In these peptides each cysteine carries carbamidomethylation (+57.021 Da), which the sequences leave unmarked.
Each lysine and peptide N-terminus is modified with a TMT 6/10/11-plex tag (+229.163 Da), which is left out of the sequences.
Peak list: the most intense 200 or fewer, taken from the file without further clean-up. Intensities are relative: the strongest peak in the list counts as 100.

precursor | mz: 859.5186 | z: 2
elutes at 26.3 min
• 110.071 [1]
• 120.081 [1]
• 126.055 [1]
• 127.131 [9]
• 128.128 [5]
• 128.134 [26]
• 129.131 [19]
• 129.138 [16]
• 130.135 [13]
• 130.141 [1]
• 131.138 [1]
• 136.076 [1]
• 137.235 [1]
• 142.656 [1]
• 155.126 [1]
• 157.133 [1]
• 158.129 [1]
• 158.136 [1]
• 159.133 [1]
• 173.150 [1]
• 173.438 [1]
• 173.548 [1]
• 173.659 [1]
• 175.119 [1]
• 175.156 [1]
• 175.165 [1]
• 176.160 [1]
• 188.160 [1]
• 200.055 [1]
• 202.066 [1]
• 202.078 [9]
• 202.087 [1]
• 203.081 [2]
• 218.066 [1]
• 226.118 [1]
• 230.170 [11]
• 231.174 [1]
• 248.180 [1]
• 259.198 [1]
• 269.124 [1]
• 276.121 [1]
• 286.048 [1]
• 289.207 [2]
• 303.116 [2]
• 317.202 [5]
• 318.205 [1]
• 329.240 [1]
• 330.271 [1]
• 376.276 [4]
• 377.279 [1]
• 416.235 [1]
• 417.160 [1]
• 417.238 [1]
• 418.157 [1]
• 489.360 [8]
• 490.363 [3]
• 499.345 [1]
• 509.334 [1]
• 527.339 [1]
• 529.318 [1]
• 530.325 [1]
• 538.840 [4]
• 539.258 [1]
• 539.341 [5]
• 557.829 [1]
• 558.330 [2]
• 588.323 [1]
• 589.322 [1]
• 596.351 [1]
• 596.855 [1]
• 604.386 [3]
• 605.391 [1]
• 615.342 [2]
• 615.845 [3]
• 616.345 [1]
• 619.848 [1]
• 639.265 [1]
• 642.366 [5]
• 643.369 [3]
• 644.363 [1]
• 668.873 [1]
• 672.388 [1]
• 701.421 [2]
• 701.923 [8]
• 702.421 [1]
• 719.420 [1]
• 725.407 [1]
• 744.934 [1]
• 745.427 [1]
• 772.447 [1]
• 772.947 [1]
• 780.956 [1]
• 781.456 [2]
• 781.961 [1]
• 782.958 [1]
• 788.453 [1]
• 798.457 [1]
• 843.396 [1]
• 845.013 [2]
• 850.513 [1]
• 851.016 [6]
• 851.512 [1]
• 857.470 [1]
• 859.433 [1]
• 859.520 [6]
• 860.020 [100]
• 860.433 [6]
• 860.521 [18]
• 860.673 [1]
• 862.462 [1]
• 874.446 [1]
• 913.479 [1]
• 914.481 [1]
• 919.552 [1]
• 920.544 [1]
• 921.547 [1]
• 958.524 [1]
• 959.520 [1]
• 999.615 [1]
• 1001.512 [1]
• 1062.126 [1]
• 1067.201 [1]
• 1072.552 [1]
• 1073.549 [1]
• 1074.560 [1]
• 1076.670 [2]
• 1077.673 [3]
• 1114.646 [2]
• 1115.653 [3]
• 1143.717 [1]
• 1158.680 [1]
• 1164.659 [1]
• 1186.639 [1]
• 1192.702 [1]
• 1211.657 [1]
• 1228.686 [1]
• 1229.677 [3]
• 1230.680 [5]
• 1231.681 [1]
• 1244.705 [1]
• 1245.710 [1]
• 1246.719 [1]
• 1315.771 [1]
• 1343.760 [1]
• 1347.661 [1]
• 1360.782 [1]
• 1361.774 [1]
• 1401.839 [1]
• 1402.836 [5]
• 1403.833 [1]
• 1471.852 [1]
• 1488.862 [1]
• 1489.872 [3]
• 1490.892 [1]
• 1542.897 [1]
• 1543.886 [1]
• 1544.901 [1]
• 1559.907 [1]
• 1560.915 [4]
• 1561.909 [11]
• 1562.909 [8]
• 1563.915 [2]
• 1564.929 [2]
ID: SPLDKDDIK (0.99)
Mods: only the fixed ones
Elemental formula: C68[13C]12H135N14[15N]3O23
Share of listed intensity explained: 41%
Bonds covered: 7 of 8
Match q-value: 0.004
From protein: Elongation factor G (fusA, A0A1Z3W7D5)
Measured neutral mass: 1717.023 Da
Specificity: one end was not made by the enzyme
Annotated peaks: 376.276 (y1 +K), 489.360 (y2 +I), 604.386 (y3 +D), 719.420 (y4 +D), 1076.670 (y5 +K), 538.840 (y5++), 596.351 (y6++ +D), 1401.839 (y8 +PL), 701.421 (y8++), 317.202 (b1 +S), 527.339 (b3 +PL), 642.366 (b4 +D), 999.615 (b5 +K), 1114.646 (b6 +D), 557.829 (b6++), 1229.677 (b7 +D), 615.342 (b7++), 530.325 (y5-NH3++), 1211.657 (b7-H2O), 289.207 (a1), 499.345 (a3), 850.513 (precursor-H2O++), 859.520 (precursor++), 588.323 (internal DKD), 798.457 (internal PLDKD), 913.479 (internal PLDKDD), 230.170 (whole tag), 127.131 (tag reporter), 128.128 (tag reporter), 128.134 (tag reporter), 129.131 (tag reporter), 129.138 (tag reporter), 130.135 (tag reporter), 130.141 (tag reporter), 131.138 (tag reporter), 231.174 (whole tag iso1), 318.205 (b1 iso1), 377.279 (y1 iso1), 490.363 (y2 iso1), 539.341 (y5++ iso1), 589.322 (internal DKD iso1), 596.855 (y6++ iso1), 605.391 (y3 iso1), 643.369 (b4 iso1), 914.481 (internal PLDKDD iso1), 1077.673 (y5 iso1)

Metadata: The sample material stems from Chryseobacterium sp. P567. The sample: strain: WX1; material: cells; time: 24 h; medium: doxycycline degradation medium. Protease: trypsin. The mass spectrometer used was Orbitrap Exploris 480, with HCD as the fragmentation method.